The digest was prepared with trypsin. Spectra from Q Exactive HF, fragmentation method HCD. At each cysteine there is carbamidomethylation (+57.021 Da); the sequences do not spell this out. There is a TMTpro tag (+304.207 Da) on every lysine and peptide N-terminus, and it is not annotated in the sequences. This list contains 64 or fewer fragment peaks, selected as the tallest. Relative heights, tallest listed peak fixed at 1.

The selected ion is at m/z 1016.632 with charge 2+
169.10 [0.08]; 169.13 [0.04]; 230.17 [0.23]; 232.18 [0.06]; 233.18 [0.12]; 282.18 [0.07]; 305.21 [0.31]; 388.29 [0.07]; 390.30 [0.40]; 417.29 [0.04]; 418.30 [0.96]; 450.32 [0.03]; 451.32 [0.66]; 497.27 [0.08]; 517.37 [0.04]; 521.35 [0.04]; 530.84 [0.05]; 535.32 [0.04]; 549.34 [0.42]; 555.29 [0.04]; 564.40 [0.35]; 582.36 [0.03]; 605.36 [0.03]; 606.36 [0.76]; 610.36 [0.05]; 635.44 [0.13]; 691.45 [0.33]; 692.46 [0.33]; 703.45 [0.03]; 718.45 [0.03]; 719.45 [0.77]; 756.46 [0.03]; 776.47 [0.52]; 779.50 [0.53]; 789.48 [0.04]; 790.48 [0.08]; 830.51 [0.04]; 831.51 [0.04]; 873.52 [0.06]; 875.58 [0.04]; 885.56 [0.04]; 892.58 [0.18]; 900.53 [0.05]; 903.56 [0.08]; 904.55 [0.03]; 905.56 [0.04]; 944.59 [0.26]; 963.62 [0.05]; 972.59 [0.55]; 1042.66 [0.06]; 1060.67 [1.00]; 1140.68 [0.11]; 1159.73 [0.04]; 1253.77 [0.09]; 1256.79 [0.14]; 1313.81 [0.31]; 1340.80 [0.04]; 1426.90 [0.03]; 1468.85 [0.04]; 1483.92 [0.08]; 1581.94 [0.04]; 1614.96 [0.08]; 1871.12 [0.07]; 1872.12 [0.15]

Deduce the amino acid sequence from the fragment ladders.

The precursor at m/z 1016.632 with charge 2+ has a neutral mass of 2031.249 Da.

Reading from the C-terminal end, the y series starts at water plus a proton (19.018):
y1 451.32: +432.30 = K(+304.21)
y2 564.40: +113.08 = L/I
y3 635.44: +71.04 = A
y4 692.46: +57.02 = G
y5 779.50: +87.04 = S
y6 892.58: +113.08 = L/I
y7 963.62: +71.04 = A
y8 1060.67: +97.05 = P
y9 1159.73: +99.06 = V
y10 1256.79: +97.06 = P
y11 1313.81: +57.02 = G
y12 1426.90: +113.09 = L/I
y13 1483.92: +57.02 = G
y14 1614.96: +131.04 = M
MH+ minus the last y ion: 417.30 = L/I with the terminal +304.21

Stepping through the b ions from the N-terminus, beginning from a proton (1.007):
b1 418.30: +417.29 = L/I with the terminal +304.21
b2 549.34: +131.04 = M
b3 606.36: +57.02 = G
b4 719.45: +113.09 = L/I
b5 776.47: +57.02 = G
b6 873.52: +97.05 = P
b7 972.59: +99.07 = V
b9 1140.68: +168.09 = a gap, perhaps A + P
b10 1253.77: +113.09 = L/I
b11 1340.80: +87.03 = S
b? 1468.85: +128.05 = a gap, perhaps Q, or A + G
b? 1581.94: +113.09 = L/I
Delta (MH+ - H2O - last b): 432.31 = K(+304.21)

Record: peptide IMGIGPVPAISGALK, matched; mass 2031.241 Da, calculated. Telling L from I takes more than these masses.

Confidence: firm
Peak assignments: 169.10 [int(PA)] | 282.18 [int(PAI)] | 305.21 [cleaved tag] | 390.30 [a1] | 418.30 [b1] | 451.32 [y1] | 497.27 [int(PAISGA)] | 521.35 [a2] | 530.84 [y8 2+] | 549.34 [b2] | 564.40 [y2] | 606.36 [b3] | 635.44 [y3] | 691.45 [a4] | 692.46 [y4] | 719.45 [b4] | 776.47 [b5] | 779.50 [y5] | 873.52 [b6] | 892.58 [y6] | 944.59 [a7] | 963.62 [y7] | 972.59 [b7] | 1042.66 [y8-H2O] | 1060.67 [y8] | 1140.68 [b9] | 1159.73 [y9] | 1253.77 [b10] | 1256.79 [y10] | 1313.81 [y11] | 1340.80 [b11] | 1426.90 [y12] | 1468.85 [b13] | 1483.92 [y13] | 1581.94 [b14] | 1614.96 [y14]